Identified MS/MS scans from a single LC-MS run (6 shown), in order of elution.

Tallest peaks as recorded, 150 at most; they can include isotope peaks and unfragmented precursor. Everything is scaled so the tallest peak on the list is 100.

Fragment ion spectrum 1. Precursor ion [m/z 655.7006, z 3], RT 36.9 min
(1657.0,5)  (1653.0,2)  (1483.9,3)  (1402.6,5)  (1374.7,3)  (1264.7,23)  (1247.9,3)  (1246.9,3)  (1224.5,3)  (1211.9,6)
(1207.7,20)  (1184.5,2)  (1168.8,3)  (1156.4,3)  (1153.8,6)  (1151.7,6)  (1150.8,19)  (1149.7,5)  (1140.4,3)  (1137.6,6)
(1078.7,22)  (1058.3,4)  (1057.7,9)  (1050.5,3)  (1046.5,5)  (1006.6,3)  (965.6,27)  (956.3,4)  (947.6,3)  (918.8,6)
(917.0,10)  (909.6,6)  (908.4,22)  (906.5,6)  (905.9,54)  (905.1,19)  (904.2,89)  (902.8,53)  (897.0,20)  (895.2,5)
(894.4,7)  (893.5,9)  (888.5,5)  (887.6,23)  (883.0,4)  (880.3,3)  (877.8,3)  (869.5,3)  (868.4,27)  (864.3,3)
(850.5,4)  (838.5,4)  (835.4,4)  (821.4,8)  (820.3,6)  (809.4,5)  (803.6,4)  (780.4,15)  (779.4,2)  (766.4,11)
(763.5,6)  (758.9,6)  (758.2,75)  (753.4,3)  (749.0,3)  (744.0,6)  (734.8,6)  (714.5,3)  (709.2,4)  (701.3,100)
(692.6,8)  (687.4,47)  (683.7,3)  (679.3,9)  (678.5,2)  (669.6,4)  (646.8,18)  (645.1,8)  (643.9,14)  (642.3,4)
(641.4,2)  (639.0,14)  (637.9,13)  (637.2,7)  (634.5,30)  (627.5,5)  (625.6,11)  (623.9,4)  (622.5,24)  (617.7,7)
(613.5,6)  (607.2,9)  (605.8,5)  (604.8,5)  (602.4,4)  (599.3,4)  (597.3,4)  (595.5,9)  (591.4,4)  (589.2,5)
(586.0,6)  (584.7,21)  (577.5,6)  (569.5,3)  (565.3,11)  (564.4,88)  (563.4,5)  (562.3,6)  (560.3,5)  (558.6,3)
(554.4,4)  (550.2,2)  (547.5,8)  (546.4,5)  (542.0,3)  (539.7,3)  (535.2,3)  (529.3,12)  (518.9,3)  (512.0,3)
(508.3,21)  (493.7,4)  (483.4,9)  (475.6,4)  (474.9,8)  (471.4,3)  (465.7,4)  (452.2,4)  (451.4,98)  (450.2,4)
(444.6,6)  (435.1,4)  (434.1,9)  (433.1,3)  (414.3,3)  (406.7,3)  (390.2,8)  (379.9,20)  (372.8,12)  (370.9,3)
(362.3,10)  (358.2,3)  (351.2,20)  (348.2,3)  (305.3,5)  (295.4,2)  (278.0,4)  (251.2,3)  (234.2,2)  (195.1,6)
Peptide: (tmtpro)-ETSGTQGIEGHLK(tmtpro)
Estimated probability: 99%
Matched peaks: {"379.9": "y4^2", "434.1": "b1", "451.4": "y1", "483.4": "b7^2", "529.3": "y7^2", "564.4": "y2", "565.3": "y2 isotope", "595.5": "b9-H2O^2", "622.5": "b3", "643.9": "y9^2", "679.3": "b4", "692.6": "b11-H2O^2", "701.3": "b11^2 or y3", "758.2": "b12^2", "766.4": "y12^2", "780.4": "b5", "887.6": "y5", "888.5": "y5 isotope", "908.4": "b6", "965.6": "b7", "1057.7": "y7", "1078.7": "b8", "1207.7": "b9", "1264.7": "b10"}

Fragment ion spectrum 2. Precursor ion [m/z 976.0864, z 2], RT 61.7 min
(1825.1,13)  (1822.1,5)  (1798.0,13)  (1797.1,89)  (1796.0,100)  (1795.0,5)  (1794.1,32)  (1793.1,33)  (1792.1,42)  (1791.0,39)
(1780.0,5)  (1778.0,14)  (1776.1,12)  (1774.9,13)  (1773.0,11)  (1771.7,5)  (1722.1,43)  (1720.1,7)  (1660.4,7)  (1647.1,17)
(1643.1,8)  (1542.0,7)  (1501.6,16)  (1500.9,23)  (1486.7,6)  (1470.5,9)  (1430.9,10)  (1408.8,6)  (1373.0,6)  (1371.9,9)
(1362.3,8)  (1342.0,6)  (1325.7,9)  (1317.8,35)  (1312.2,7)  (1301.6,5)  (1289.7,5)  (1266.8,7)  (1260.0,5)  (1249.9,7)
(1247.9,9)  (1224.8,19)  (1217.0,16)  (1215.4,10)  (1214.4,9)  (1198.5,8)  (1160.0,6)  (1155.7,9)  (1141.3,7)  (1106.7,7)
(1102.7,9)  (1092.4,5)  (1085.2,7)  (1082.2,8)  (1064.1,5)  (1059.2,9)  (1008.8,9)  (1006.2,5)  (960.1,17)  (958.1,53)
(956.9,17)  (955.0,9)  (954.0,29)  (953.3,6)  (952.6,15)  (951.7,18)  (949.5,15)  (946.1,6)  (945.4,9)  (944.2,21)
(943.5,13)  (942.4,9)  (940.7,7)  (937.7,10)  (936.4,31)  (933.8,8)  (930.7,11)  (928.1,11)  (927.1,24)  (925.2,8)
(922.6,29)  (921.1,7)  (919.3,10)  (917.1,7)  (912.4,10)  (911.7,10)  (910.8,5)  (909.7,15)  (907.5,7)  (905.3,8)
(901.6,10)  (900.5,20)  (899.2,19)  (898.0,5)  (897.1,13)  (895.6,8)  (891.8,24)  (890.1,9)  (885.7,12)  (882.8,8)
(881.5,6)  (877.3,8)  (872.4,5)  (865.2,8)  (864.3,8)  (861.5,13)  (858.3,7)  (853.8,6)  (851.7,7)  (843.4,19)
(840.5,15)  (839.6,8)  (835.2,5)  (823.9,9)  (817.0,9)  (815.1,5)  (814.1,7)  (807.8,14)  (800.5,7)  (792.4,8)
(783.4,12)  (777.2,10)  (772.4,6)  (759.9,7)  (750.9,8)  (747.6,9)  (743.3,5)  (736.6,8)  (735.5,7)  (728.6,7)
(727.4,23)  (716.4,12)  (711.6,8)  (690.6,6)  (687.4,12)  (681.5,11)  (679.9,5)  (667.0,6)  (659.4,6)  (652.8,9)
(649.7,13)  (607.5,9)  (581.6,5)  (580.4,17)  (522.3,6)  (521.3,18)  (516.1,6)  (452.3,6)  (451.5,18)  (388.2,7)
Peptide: (tmtpro)-SELTGK(tmtpro)FEK(tmtpro)
Estimated probability: 90%
Matched peaks: {"521.3": "b2", "522.3": "b2 isotope", "580.4": "y2", "581.6": "y2 isotope", "727.4": "y3", "728.6": "y3 isotope", "735.5": "b4", "792.4": "b5", "1224.8": "b6", "1317.8": "y6", "1371.9": "b7", "1373.0": "b7 isotope", "1430.9": "y7", "1500.9": "b8", "1542.0": "y8-H2O"}

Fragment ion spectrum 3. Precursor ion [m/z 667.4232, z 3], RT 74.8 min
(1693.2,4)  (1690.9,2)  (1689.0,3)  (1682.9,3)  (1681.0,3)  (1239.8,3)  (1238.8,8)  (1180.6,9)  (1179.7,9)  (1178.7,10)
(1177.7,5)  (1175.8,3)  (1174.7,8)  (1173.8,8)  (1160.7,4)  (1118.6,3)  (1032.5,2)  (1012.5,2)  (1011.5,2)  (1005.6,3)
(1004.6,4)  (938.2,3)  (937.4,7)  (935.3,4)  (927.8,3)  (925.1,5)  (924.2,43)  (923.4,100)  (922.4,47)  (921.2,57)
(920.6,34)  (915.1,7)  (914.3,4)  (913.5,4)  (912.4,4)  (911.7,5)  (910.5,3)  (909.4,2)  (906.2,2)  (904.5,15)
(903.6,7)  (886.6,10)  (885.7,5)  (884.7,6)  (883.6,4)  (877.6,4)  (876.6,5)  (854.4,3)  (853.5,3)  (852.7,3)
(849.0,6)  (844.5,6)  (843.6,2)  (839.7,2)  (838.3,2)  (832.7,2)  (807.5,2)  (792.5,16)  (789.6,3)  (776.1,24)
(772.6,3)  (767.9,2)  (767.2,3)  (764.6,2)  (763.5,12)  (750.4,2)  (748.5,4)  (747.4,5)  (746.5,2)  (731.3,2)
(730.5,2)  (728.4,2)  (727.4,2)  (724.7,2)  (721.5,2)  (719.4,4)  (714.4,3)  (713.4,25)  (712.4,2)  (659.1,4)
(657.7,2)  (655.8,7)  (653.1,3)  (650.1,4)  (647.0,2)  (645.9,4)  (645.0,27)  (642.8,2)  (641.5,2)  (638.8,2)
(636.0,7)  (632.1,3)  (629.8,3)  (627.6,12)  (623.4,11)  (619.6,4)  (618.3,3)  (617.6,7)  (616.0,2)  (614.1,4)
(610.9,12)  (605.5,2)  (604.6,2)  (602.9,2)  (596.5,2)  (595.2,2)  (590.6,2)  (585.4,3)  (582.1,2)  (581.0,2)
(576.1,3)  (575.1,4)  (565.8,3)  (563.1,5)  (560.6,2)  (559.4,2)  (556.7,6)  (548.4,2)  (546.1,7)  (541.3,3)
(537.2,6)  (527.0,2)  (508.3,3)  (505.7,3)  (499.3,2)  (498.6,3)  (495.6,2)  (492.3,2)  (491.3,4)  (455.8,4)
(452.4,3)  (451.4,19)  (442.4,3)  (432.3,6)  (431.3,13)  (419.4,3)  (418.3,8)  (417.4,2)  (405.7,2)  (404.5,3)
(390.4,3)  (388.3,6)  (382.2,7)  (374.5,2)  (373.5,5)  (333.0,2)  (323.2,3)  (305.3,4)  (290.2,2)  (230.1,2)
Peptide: (tmtpro)-ISLEEQLK(tmtpro)K(tmtpro)
Estimated probability: 90%
Matched peaks: {"390.4": "a1", "418.3": "b1", "451.4": "y1", "452.4": "y1 isotope", "627.6": "y5^2", "747.4": "b4", "792.5": "y8^2", "876.6": "b5", "877.6": "b5 isotope", "883.6": "y2", "1004.6": "b6"}

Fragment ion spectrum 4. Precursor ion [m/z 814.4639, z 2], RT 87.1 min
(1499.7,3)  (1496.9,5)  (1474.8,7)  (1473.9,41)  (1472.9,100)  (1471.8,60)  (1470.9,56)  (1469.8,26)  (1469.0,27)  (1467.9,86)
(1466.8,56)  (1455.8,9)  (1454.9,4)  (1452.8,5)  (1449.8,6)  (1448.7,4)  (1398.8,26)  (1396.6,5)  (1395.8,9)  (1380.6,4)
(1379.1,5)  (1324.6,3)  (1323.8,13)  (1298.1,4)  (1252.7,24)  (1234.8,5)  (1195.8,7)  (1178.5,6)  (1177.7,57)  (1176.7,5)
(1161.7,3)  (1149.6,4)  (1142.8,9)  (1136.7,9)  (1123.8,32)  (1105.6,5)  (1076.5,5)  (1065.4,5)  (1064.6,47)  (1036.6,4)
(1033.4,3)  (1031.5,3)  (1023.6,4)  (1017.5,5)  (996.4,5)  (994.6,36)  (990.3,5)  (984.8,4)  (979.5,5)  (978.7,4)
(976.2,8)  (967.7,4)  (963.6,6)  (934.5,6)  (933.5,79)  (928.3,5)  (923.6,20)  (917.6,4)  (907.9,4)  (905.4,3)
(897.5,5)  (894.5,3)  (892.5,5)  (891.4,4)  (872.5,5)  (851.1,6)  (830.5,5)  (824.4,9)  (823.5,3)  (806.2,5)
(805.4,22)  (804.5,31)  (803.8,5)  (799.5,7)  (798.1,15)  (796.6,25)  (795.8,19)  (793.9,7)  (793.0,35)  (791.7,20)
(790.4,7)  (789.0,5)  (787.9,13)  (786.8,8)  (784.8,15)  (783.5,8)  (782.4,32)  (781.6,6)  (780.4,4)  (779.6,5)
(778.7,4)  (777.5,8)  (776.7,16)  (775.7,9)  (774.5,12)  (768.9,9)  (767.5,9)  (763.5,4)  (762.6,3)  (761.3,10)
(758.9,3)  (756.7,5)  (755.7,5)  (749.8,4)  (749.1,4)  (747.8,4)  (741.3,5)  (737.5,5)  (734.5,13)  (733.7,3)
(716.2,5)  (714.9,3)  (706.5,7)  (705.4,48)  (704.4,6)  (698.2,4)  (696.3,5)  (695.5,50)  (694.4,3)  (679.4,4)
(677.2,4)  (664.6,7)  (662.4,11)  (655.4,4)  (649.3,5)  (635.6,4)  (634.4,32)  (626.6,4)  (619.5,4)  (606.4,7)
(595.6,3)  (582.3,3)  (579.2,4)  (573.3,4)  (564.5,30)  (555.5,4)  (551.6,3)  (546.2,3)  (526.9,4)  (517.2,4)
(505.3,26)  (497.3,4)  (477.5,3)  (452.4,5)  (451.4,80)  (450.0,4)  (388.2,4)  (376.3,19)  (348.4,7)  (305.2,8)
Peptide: (tmtpro)-AEEAVEMLK(tmtpro)
Estimated probability: 99%
Matched peaks: {"376.3": "b1", "451.4": "y1", "452.4": "y1 isotope", "505.3": "b2", "564.5": "y2", "606.4": "a3", "634.4": "b3", "635.6": "b3 isotope", "695.5": "y3", "696.3": "y3 isotope", "705.4": "b4", "706.5": "b4 isotope", "804.5": "b5", "824.4": "y4", "923.6": "y5", "933.5": "b6", "934.5": "b6 isotope", "994.6": "y6", "1064.6": "b7", "1065.4": "b7 isotope", "1105.6": "y7-H2O", "1123.8": "y7", "1177.7": "b8", "1178.5": "b8 isotope", "1252.7": "y8"}

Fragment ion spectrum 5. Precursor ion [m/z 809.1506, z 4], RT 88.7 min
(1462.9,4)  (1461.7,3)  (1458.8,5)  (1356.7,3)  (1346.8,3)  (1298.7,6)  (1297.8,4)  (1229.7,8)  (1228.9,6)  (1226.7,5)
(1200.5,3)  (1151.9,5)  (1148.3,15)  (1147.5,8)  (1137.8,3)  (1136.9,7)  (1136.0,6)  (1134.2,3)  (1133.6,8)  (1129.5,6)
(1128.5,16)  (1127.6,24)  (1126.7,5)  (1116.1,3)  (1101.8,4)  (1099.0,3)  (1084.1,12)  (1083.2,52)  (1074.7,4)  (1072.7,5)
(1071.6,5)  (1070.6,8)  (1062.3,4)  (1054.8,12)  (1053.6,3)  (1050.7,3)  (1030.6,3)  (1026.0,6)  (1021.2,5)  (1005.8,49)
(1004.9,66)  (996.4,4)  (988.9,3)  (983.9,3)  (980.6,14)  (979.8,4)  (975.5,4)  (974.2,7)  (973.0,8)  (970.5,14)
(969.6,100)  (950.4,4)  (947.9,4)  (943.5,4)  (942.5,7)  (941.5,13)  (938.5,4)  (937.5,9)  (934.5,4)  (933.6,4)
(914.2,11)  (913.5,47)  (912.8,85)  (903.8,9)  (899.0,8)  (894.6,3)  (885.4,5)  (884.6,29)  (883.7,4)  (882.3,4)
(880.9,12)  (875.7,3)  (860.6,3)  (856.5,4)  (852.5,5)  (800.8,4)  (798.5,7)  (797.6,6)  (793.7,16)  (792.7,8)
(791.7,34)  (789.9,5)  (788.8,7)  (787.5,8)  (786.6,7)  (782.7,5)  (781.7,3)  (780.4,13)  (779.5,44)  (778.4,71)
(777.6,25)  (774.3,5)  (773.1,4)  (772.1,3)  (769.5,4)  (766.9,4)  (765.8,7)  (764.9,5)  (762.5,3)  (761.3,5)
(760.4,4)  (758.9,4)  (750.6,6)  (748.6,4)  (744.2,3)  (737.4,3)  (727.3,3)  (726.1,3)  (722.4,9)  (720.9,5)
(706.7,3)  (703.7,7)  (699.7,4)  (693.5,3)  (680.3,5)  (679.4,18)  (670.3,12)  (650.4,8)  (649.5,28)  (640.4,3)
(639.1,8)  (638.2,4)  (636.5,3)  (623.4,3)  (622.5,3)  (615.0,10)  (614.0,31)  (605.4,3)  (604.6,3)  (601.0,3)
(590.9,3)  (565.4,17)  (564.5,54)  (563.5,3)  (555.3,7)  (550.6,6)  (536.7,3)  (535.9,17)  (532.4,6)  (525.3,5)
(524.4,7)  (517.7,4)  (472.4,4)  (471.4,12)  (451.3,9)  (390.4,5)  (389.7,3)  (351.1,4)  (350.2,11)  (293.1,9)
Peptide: (tmtpro)-TTDGVYEGVAIGGDRYPGSTFM(ox)DHVLR
Estimated probability: 99%
Matched peaks: {"471.4": "b6^2", "524.4": "y4", "535.9": "b7^2", "564.5": "b8^2", "614.0": "b9^2", "649.5": "b10^2", "670.3": "y18^3", "679.4": "b4", "680.3": "b4 isotope", "722.4": "y20^3", "778.4": "b5", "779.5": "b5 isotope", "912.8": "y16^2", "913.5": "a6", "933.6": "y7", "941.5": "b6", "942.5": "b6 isotope", "1004.9": "y18^2", "1070.6": "b7", "1071.6": "b7 isotope", "1127.6": "b8", "1128.5": "b8 isotope", "1226.7": "b9"}

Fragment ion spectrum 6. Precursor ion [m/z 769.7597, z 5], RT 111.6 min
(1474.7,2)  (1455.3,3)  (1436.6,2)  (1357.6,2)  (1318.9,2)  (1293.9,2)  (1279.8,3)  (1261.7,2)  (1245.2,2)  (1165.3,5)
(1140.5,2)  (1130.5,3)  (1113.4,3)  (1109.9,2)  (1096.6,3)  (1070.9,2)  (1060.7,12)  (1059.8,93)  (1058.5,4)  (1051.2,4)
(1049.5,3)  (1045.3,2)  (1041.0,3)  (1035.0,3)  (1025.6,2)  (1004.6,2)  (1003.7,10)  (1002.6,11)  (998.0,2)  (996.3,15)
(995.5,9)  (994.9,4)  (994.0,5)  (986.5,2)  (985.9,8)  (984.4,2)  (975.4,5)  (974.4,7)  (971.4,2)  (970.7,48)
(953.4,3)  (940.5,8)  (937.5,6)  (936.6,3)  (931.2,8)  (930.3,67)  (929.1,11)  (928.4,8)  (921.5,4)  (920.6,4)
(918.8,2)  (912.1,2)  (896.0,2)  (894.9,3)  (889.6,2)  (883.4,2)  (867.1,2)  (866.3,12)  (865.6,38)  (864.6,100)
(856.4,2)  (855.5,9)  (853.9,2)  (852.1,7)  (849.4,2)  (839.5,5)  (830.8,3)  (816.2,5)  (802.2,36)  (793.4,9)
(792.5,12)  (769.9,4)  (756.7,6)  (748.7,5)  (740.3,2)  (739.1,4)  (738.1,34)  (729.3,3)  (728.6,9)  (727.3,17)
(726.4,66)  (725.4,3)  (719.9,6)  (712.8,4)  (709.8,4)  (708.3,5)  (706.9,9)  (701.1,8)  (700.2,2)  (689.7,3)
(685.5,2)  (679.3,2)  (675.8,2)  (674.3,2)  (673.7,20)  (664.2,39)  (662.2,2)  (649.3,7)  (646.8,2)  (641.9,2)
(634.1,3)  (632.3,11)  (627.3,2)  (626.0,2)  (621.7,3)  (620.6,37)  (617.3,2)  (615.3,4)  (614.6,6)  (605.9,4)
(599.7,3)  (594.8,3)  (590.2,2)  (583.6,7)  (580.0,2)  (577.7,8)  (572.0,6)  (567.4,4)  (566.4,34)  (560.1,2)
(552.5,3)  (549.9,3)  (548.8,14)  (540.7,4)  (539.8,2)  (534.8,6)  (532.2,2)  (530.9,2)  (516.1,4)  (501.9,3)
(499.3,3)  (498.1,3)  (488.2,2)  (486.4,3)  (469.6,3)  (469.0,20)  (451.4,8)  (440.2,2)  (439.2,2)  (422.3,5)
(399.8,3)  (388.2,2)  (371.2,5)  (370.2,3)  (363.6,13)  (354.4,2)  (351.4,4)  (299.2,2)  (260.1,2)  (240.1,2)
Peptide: (tmtpro)-ADDIC(cam)DHTLEQQQMQPLC(cam)FNC(cam)PIC(cam)DK(tmtpro)
Estimated probability: 99%
Matched peaks: {"363.6": "y3^2", "451.4": "y1", "469.0": "y5^2", "548.8": "y6^2", "566.4": "y2", "567.4": "y2 isotope", "673.7": "b9^2", "726.4": "y3", "727.3": "y3 isotope", "738.1": "b10^2", "802.2": "b11^2", "839.5": "y4", "864.6": "y11^2", "866.3": "b12^2", "928.4": "y12^2", "930.3": "b13^2", "936.6": "y5", "994.0": "y13^2", "995.5": "b14^2", "1059.8": "b15^2", "1096.6": "y6"}

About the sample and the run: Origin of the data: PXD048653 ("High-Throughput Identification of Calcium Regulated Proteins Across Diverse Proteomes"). Organism: Homo sapiens. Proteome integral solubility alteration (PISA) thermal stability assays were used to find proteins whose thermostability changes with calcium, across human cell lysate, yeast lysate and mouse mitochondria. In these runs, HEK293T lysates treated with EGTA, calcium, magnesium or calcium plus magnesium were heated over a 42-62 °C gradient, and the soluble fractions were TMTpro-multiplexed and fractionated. HEK293T lysate mixed with EGTA, CaCl2, MgCl2 or both, heated 42-62 °C, soluble fraction collected; reduced, alkylated, SP3 cleanup, LysC/trypsin digestion, TMTpro labelling, fractionation; Orbitrap Eclipse LC-MS/MS. The sample: strain: HEK293T; material: cell lysate, soluble fraction after heating; treatment: thermal gradient 42-62 °C (PISA); fraction: 2. Cleaved with trypsin. Note that the data were acquired on Orbitrap Eclipse with CID fragmentation. Fragment tolerance: 0.5 m/z.